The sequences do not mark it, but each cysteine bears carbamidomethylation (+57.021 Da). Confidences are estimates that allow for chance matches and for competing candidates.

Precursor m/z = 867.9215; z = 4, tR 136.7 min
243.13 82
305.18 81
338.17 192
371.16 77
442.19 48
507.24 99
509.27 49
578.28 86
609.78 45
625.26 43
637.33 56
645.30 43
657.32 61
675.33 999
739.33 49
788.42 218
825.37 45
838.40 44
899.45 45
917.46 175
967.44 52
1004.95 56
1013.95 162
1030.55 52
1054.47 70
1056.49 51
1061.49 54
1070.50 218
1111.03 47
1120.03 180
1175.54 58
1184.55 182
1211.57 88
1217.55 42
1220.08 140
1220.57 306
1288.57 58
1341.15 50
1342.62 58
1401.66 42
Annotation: 305.18 -> y3 +ASK; 507.24 -> y5 +SD; 578.28 -> y6 +A; 675.33 -> y7 +P; 338.17 -> y7^2+; 788.42 -> y8 +L; 917.46 -> y9 +E; 1030.55 -> y10 +L; 625.26 -> b5; 825.37 -> b7 +SL; 1054.47 -> b9 +TQ; 1217.55 -> b10 +Y; 1288.57 -> b11 +A; 1401.66 -> b12 +I; 1013.95 -> b17^2+; 1070.50 -> b18^2+ +L; 1120.03 -> b19^2+ +V; 1184.55 -> b20^2+ +E; 1220.08 -> b21^2+ +A; 657.32 -> y7-18; 899.45 -> y9-18; 1004.95 -> b17-18^2+; 1061.49 -> b18-18^2+; 1111.03 -> b19-18^2+; 1175.54 -> b20-18^2+; 1211.57 -> b21-17^2+; 243.13 -> internal IE; 371.16 -> internal PASD; 442.19 -> internal PASDA
Candidate sequences:
1. EQTHESLTQYAIEETHELVEALELPASDASK, probability 99%
Modified residues: none; Elemental formula: C149H234N38O57; Calculated monoisotopic mass: 3467.6580 Da; Share of listed intensity explained: 82%; Cleavages seen: 17 of 30; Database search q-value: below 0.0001; Protein match: Tetrapyrrole methylase family protein/MazG family protein (Bd1485, Q6MMY5); Measured neutral mass: 3467.657 Da; Order not shown by the fragments: E1-E5, S6-L7, T8-Q9, E13-E17, S27-D28, A29-K31

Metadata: Peptides were produced with trypsin as the protease. Fragmentation type: HCD.